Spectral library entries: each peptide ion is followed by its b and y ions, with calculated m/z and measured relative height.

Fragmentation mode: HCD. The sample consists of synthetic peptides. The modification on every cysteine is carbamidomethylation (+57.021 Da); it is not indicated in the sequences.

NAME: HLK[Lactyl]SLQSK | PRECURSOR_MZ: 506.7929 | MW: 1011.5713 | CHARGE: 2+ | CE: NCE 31
147.113 Th / 1000 = y1
234.145 Th / 854 = y2
238.147 Th / 44 = y4^2
251.150 Th / 591 = b2
362.203 Th / 321 = y3
390.224 Th / 28 = b6^2
451.266 Th / 276 = b3
538.298 Th / 214 = b4
562.320 Th / 511 = y5
651.382 Th / 257 = b5
762.436 Th / 380 = y6
779.441 Th / 327 = b6
866.473 Th / 55 = b7
875.520 Th / 426 = y7
//

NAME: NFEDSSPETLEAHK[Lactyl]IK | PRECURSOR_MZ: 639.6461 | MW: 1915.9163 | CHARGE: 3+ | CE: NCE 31
147.113 Th / 1000 = y1
262.119 Th / 231 = b2
399.229 Th / 270 = y6^2
460.313 Th / 191 = y3
597.372 Th / 256 = y4
619.343 Th / 248 = y10^2
662.859 Th / 196 = y11^2
668.409 Th / 363 = y5
706.375 Th / 54 = y12^2
729.313 Th / 48 = b13^2
763.888 Th / 83 = y13^2
797.452 Th / 467 = y6
910.536 Th / 226 = y7
1011.583 Th / 589 = y8
1140.626 Th / 102 = y9
1237.679 Th / 200 = y10
//

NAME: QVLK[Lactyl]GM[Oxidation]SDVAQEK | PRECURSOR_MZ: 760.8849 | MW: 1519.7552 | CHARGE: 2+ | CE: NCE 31
147.113 Th / 415 = y1
228.134 Th / 774 = b2
276.155 Th / 302 = y2
341.218 Th / 428 = b3
404.214 Th / 250 = y3
475.251 Th / 443 = y4
541.334 Th / 45 = b4
559.282 Th / 23 = b10^2
574.320 Th / 454 = y5
590.779 Th / 300 = y10^2
598.356 Th / 21 = b5
623.311 Th / 101 = b11^2
689.346 Th / 99 = y6
745.391 Th / 15 = b6
776.378 Th / 110 = y7
923.414 Th / 82 = y8
980.435 Th / 1000 = y9
1046.519 Th / 16 = b9
1117.556 Th / 14 = b10
1180.551 Th / 320 = y10
1293.635 Th / 127 = y11
1392.704 Th / 9 = y12
//

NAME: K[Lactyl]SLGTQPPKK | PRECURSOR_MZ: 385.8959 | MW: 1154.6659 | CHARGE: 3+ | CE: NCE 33
147.113 Th / 115 = y1
201.123 Th / 101 = b3^2
235.160 Th / 71 = y4^2
275.208 Th / 166 = y2
288.155 Th / 259 = b2
372.261 Th / 481 = y3
392.714 Th / 65 = b7^2
401.239 Th / 240 = b3
458.261 Th / 97 = b4
469.313 Th / 1000 = y4
755.441 Th / 187 = y7
//

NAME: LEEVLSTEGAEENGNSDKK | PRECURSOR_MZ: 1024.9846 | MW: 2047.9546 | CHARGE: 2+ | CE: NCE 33
147.113 Th / 106 = y1
243.134 Th / 727 = b2
275.208 Th / 206 = y2
372.177 Th / 1000 = b3
471.245 Th / 395 = b4
648.331 Th / 221 = y6
762.374 Th / 185 = y7
789.866 Th / 195 = y15^2
891.417 Th / 152 = y8
1020.459 Th / 157 = y9
1148.518 Th / 703 = y11
1277.560 Th / 211 = y12
1378.608 Th / 472 = y13
1465.640 Th / 714 = y14
1578.724 Th / 491 = y15
//

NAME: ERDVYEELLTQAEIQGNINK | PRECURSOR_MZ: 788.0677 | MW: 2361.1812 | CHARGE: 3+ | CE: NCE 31
147.113 Th / 255 = y1
261.156 Th / 446 = y2
273.156 Th / 22 = y5^2
286.151 Th / 54 = b2
332.158 Th / 32 = b5^2
337.185 Th / 16 = y6^2
374.240 Th / 117 = y3
393.727 Th / 30 = y7^2
396.680 Th / 57 = b6^2
401.178 Th / 63 = b3
461.201 Th / 178 = b7^2
488.283 Th / 148 = y4
493.767 Th / 8 = y9^2
500.246 Th / 152 = b4
517.743 Th / 250 = b8^2
545.304 Th / 646 = y5
557.796 Th / 8 = y10^2
574.285 Th / 106 = b9^2
624.809 Th / 260 = b10^2
663.310 Th / 123 = b5
673.363 Th / 363 = y6
688.838 Th / 14 = b11^2
721.404 Th / 1 = y13^2
724.357 Th / 194 = b12^2
786.447 Th / 361 = y7
788.878 Th / 34 = b13^2
792.352 Th / 222 = b6
850.447 Th / 4 = y15^2
909.449 Th / 27 = b15^2
915.489 Th / 535 = y8
921.395 Th / 981 = b7
937.960 Th / 13 = b16^2
986.527 Th / 586 = y9
994.982 Th / 4 = b17^2
1034.479 Th / 1000 = b8
1039.026 Th / 6 = y18^2
1108.545 Th / 14 = b19^2
1114.585 Th / 223 = y10
1147.563 Th / 455 = b9
1215.633 Th / 256 = y11
1248.611 Th / 159 = b10
1328.717 Th / 35 = y12
1376.669 Th / 88 = b11
1447.706 Th / 43 = b12
1576.749 Th / 64 = b13
1817.892 Th / 1 = b15
//

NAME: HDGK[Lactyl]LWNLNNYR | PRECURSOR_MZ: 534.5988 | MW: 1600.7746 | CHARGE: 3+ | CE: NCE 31
127.050 Th / 3 = b2^2
175.119 Th / 288 = y1
253.093 Th / 275 = b2
255.619 Th / 273 = b4^2
283.638 Th / 2 = y4^2
310.115 Th / 50 = b3
338.182 Th / 152 = y2
397.201 Th / 31 = y6^2
405.201 Th / 361 = b6^2
452.225 Th / 294 = y3
462.222 Th / 105 = b7^2
490.241 Th / 27 = y7^2
510.231 Th / 955 = b4
518.764 Th / 97 = b8^2
566.268 Th / 960 = y4
575.786 Th / 6 = b9^2
623.315 Th / 1000 = b5
679.352 Th / 742 = y5
714.339 Th / 7 = b11^2
793.395 Th / 871 = y6
809.394 Th / 190 = b6
923.437 Th / 221 = b7
979.474 Th / 103 = y7
1036.521 Th / 8 = b8
1150.564 Th / 1 = b9
//

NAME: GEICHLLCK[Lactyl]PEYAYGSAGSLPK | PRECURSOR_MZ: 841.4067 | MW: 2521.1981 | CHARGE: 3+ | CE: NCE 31
147.113 Th / 240 = y1
187.071 Th / 44 = b2
244.166 Th / 1000 = y2
251.155 Th / 71 = y5^2
357.250 Th / 65 = y3
440.232 Th / 67 = y9^2
444.282 Th / 15 = y4
460.186 Th / 9 = b4
572.340 Th / 139 = y6
597.245 Th / 9 = b5
640.810 Th / 34 = b10^2
659.372 Th / 147 = y7
670.330 Th / 343 = y13^2
716.394 Th / 519 = y8
770.388 Th / 75 = y14^2
786.863 Th / 14 = b12^2
822.381 Th / 21 = b13^2
823.413 Th / 93 = b7
879.457 Th / 578 = y9
950.494 Th / 292 = y10
975.940 Th / 19 = b16^2
1083.485 Th / 34 = b19^2
1113.557 Th / 387 = y11
1168.574 Th / 5 = y20^2
1183.560 Th / 17 = b9
1280.613 Th / 55 = b10
1339.653 Th / 238 = y13
//

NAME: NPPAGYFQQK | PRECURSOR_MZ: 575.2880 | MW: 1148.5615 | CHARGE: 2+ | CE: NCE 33
147.113 Th / 709 = y1
212.103 Th / 262 = b2
275.171 Th / 96 = y2
309.156 Th / 86 = b3
380.193 Th / 61 = b4
403.230 Th / 185 = y3
469.740 Th / 342 = y8^2
518.267 Th / 501 = y9^2
550.298 Th / 208 = y4
713.362 Th / 64 = y5
747.346 Th / 72 = b7
770.383 Th / 431 = y6
841.420 Th / 617 = y7
875.405 Th / 139 = b8
938.473 Th / 1000 = y8
//

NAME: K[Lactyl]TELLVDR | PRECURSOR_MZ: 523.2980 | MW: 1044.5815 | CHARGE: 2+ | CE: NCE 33
175.119 Th / 494 = y1
290.146 Th / 134 = y2
302.171 Th / 242 = b2
389.214 Th / 288 = y3
431.214 Th / 193 = b3
502.298 Th / 436 = y4
544.298 Th / 30 = b4
615.382 Th / 430 = y5
744.425 Th / 1000 = y6
845.473 Th / 892 = y7
//

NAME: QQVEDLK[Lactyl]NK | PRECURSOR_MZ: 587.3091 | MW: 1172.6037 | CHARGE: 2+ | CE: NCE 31
147.113 Th / 594 = y1
257.124 Th / 329 = b2
261.156 Th / 791 = y2
457.235 Th / 101 = b7^2
459.251 Th / 108 = y7^2
461.272 Th / 485 = y3
574.356 Th / 429 = y4
689.383 Th / 587 = y5
818.425 Th / 1000 = y6
917.494 Th / 729 = y7
1027.505 Th / 73 = b8
1045.552 Th / 19 = y8
//

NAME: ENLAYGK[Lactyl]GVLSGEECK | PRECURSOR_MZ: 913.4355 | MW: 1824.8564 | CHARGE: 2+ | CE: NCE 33
147.113 Th / 359 = y1
244.093 Th / 1000 = b2
357.177 Th / 609 = b3
428.214 Th / 228 = b4
905.436 Th / 106 = b8
978.456 Th / 135 = y9
//

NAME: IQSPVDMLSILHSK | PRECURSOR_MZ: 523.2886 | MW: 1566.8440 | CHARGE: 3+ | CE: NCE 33
147.113 Th / 168 = y1
234.145 Th / 19 = y2
242.150 Th / 19 = b2
329.182 Th / 28 = b3
525.303 Th / 167 = b5
684.404 Th / 1000 = y6
771.371 Th / 287 = b7
797.488 Th / 380 = y7
884.455 Th / 45 = b8
928.528 Th / 58 = y8
//

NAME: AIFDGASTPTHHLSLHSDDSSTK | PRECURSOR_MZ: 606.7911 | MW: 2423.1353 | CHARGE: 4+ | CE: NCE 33
147.113 Th / 216 = y1
185.128 Th / 410 = b2
248.160 Th / 63 = y2
335.193 Th / 54 = y3
422.225 Th / 248 = y4
438.688 Th / 162 = y8^2
495.230 Th / 50 = y9^2
537.251 Th / 115 = y5
554.601 Th / 223 = y15^3
588.283 Th / 110 = y16^3
595.288 Th / 106 = y11^2
617.294 Th / 59 = y17^3
652.278 Th / 89 = y6
659.980 Th / 298 = y19^3
663.818 Th / 147 = y12^2
698.323 Th / 193 = y20^3
732.347 Th / 204 = y13^2
739.310 Th / 241 = y7
747.345 Th / 116 = y21^3
782.871 Th / 101 = y14^2
831.398 Th / 1000 = y15^2
876.369 Th / 262 = y8
881.921 Th / 193 = y16^2
925.437 Th / 471 = y17^2
944.453 Th / 100 = b18^2
960.956 Th / 92 = y18^2
961.463 Th / 67 = b10
989.453 Th / 394 = y9
989.467 Th / 394 = y19^2
1046.980 Th / 209 = y20^2
1076.485 Th / 184 = y10
1189.570 Th / 145 = y11
1326.628 Th / 159 = y12
1463.687 Th / 35 = y13
//